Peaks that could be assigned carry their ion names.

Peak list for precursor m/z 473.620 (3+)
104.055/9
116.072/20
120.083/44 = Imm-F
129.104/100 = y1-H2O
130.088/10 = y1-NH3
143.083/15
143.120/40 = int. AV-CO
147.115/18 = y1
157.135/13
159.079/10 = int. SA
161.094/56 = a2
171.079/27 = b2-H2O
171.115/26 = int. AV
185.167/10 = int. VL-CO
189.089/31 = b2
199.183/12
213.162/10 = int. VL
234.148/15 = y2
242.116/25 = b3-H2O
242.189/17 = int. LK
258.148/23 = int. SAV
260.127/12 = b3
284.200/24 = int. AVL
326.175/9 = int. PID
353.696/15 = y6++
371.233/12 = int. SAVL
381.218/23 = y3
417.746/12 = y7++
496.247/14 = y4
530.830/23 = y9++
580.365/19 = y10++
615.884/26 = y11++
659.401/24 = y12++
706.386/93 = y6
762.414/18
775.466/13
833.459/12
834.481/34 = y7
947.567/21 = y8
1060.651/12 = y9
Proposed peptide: TSAVLLKPIDFSK
Probability correct: 0.99
Chemical formula: C66H111N15O19
Matched intensity: 88%
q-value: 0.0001
Source protein: Rhodanese-like domain protein (C122C_2004, A0A9Q3SXN2)
Protein's organism: Leuconostoc gasicomitatum
Neutral mass: 1417.838 Da
Residues the ladder does not order: P8-I9

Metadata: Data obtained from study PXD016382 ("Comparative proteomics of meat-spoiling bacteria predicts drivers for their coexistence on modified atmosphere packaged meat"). Conditions of this sample: material: bacterial cells; medium: meat simulation medium; time: exponential growth phase. The peptides come from proteins digested with trypsin. Spectra were acquired by HCD fragmentation; the instrument was Q Exactive HF-X.